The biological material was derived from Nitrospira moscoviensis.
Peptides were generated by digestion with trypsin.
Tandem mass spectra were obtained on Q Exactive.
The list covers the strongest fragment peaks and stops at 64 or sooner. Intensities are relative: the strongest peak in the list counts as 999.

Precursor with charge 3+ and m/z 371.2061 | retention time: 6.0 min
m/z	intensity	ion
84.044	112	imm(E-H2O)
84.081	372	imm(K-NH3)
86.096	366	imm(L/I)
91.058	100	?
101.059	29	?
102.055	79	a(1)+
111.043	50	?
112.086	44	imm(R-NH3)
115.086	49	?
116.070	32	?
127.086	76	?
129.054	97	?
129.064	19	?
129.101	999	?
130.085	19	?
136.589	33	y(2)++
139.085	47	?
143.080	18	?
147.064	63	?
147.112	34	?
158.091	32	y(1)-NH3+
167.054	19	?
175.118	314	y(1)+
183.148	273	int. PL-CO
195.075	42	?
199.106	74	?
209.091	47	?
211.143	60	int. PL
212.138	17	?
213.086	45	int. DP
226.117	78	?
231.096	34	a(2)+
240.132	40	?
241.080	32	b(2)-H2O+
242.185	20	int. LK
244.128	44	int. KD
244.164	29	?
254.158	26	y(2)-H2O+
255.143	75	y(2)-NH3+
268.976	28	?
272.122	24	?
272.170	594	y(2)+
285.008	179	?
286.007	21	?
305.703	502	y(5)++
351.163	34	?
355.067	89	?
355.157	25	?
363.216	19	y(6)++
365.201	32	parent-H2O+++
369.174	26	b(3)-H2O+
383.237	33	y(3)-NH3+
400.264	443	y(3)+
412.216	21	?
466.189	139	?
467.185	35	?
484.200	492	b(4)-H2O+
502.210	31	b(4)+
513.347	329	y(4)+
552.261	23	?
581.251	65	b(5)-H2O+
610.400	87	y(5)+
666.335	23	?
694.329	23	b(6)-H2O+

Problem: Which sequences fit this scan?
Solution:
* EEKDPLKPR (prob. 0.99)

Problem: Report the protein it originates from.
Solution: Putative Monoheme cytochrome c (NITMOv2_3685, A0A0K2GHH6), residues 25 to 33.

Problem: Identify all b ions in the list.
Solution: b4.